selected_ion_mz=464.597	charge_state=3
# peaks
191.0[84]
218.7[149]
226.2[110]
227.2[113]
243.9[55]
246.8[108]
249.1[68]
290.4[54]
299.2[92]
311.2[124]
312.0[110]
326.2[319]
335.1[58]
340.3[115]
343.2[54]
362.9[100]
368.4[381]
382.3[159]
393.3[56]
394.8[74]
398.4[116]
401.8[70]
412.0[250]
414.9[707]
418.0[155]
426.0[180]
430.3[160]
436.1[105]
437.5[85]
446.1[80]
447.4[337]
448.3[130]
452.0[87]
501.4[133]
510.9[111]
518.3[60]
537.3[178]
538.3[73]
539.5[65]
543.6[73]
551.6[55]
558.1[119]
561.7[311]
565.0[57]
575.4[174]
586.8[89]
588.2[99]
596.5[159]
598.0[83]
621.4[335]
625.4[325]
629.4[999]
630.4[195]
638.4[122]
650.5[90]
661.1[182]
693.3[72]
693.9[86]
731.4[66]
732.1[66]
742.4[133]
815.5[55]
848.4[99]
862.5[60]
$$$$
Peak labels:
501.4: y4
629.4: y6
742.4: y7
561.7: y10(2+)
625.4: y11(2+)
661.1: y12(2+)
537.3: b5
650.5: b6
418.0: b8(2+)
226.2: y2-H2O
227.2: y2-NH3
382.3: b7(2+) or b4-H2O
538.3: b5 M+1
630.4: y6 M+1
Peptide: AAKEHLIAGWAPK, near certain, 99%
Modifications: none | Monoisotopic mass: 1390.7721 Da | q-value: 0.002 | Measured neutral mass: 1390.769 Da | Residues the ladder does not order: E4-H5, W10-K13

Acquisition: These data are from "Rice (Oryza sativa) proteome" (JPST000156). Biological source: Oryza sativa. Experimental condition: material: undifferentiated cultured cells; extract: tryptic digest. The digest was prepared with trypsin. Acquired on LTQ Orbitrap. Fragments were measured at unit resolution, so match them within 0.5 m/z.